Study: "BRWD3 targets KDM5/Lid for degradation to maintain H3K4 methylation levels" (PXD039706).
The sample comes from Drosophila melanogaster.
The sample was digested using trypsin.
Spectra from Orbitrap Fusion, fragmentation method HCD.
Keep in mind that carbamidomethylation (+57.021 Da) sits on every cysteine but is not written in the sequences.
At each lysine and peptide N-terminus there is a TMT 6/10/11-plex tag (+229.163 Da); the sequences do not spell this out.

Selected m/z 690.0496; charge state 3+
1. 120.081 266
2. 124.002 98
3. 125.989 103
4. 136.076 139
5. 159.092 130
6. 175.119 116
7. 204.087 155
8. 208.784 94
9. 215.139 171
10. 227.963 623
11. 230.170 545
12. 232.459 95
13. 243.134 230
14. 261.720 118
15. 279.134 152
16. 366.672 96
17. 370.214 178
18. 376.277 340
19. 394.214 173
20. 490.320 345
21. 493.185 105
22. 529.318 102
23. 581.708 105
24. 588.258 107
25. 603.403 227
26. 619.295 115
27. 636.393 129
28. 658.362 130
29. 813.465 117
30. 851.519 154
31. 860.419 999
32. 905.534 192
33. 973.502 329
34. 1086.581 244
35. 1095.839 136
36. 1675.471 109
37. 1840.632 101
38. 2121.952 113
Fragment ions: y1 (376.277); y2 (490.320); y3 (603.403); y5 (851.519); b3 (529.318); b4 (658.362); b6 (860.419); b7 (973.502); b8 (1086.581); imm. F (120.081); tag ion (230.170)
Putative peptide: AIDESDIIMTFLNK
P(correct): 99%
Calculated mass: 2067.1328 Da; Share of listed intensity explained: 48%; Bond coverage: 9 of 13; Measured neutral mass: 2067.127 Da; Residues the ladder does not order: A1-D3, S5-D6, T10-F11